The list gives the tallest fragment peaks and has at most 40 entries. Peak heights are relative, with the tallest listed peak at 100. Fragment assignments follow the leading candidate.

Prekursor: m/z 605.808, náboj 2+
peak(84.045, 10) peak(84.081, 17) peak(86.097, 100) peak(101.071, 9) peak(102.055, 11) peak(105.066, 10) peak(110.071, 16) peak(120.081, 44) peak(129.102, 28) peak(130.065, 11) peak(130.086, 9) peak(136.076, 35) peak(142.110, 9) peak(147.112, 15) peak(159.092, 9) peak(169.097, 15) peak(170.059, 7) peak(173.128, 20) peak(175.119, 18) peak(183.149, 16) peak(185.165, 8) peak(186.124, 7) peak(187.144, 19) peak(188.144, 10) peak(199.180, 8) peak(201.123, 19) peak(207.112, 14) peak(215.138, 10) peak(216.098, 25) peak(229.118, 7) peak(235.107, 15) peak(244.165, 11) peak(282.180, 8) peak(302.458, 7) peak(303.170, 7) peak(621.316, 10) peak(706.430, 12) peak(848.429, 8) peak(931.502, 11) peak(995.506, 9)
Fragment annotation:
175.119: y1
621.316: y4
848.429: y6
995.506: y7
216.098: b2
84.045: Imm-Q-NH3
86.097: Imm-L/I
101.071: Imm-Q
120.081: Imm-F
159.092: Imm-W
Ranked matches:
1. SQFNLLWM[Oxidation]R	near certain
PTMs: oxidation on M8; Molecular formula: C55H83N15O14S; Calculated monoisotopic mass: 1209.5965 Da; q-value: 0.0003; Protein: ODAD1 central coiled coil region domain-containing protein (100122344, A0A7M7HDY9); Location: 182-190; Protein's organism: Nasonia vitripennis; Order not shown by the fragments: S1-Q2, N4-L5, L6-M8

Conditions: Sample from Nasonia vitripennis. For digestion, trypsin was used. Mass spectrometer used: Q Exactive HF.